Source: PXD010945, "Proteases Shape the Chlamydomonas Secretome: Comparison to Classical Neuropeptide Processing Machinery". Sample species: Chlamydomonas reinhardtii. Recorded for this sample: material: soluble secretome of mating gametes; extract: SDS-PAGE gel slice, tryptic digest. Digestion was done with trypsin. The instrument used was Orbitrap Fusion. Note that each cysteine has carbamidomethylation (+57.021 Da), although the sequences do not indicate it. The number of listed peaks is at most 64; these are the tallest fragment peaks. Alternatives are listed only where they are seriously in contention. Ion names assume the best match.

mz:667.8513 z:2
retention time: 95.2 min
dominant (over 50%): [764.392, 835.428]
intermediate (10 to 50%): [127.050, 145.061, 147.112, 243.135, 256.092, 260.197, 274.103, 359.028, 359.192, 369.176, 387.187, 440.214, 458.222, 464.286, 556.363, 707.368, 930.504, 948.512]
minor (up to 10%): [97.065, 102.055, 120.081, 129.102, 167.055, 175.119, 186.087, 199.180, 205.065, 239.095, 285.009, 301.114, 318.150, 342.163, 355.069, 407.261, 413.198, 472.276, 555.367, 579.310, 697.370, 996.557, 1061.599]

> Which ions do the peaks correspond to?
y1+ (147.11) | y2+ (260.20) | y3+ (407.26) | y4+ (464.29) | y5+ (579.31) | y7+ (707.37) | y8+ (764.39) | y9+ (835.43) | y10+ (948.51) | y11+ (1061.60) | b2+ (145.06) | b3+ (274.10) | b4+ (387.19) | y1-H2O+ (129.10) | y10-H2O+ (930.50) | b2-H2O+ (127.05) | b3-H2O+ (256.09) | b4-H2O+ (369.18) | a4+ (359.19) | int. AGG (186.09) | int. EL (243.14) | int. GGAD (301.11) | imm(E) (102.06) | imm(F) (120.08)

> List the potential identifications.
GSELIAGGADGFLK - 99%